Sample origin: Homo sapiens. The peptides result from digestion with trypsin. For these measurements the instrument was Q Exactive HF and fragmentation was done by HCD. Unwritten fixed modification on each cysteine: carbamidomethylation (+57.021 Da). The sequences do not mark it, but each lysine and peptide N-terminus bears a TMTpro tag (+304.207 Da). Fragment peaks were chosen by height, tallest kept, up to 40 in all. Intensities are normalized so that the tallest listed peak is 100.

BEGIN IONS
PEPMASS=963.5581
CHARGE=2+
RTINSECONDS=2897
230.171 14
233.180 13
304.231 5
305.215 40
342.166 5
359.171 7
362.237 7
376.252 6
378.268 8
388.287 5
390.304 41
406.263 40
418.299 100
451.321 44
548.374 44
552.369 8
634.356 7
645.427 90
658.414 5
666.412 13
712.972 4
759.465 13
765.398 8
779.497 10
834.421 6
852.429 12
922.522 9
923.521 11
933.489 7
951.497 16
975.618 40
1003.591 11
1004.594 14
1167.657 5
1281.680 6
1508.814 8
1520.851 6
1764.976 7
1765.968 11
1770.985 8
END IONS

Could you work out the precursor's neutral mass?
With 1.00728 as the proton mass, (m/z − 1.00728) × 2 = 1925.102 Da.

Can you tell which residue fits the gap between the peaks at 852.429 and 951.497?
Spacing 99.068 -> valine (V), residue mass 99.068.

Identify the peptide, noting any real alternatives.
TPMMSVPVLNTK
Conf.: 99%

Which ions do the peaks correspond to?
tag ion (305.215), a1 (378.268), b1 (406.263), y1 (451.321), y2 (552.369), b3 (634.356), y3 (666.412), b4 (765.398), y4 (779.497), b5-H2O (834.421), b5 (852.429), b6-H2O (933.489), b6 (951.497), y6 (975.618), y11 (1520.851)

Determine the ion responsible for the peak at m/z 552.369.
Ion: y2. m/z: 552.369. Corresponds to the last 2 residues (TK), charge 1+.

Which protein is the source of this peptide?
DNA-directed RNA polymerase I subunit RPA1 (POLR1A, O95602), residues 1261 to 1272.

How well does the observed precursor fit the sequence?
+2.1 ppm, based on a calculated m/z of 963.5560.

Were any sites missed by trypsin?
None.